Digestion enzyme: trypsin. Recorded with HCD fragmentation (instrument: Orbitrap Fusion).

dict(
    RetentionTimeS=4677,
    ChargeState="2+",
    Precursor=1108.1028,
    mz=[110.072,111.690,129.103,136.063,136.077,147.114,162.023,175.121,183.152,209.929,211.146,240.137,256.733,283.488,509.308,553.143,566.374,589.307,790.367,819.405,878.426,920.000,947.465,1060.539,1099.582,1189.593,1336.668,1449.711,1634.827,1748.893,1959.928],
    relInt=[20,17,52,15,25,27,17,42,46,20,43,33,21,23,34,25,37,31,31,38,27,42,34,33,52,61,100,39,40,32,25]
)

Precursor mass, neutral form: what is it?
2214.191 Da. Working: subtract the proton mass 1.00728 from the m/z, then multiply by 2.

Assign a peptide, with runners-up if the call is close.
EKPIINALFEIQTEQGQTR
Probability correct: 0.99
Other candidates: none

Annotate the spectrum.
y1 = 175.121, int(PI-CO) = 183.152, int(PI) = 211.146, b2-H2O = 240.137, y5 = 589.307, y7 = 819.405, y8 = 947.465, y9 = 1060.539, parent-NH3^2+ = 1099.582, y10 = 1189.593, y11 = 1336.668, y14 = 1634.827

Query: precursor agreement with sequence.
Using the theoretical m/z of 1108.0895, one obtains an error of +12.0 ppm.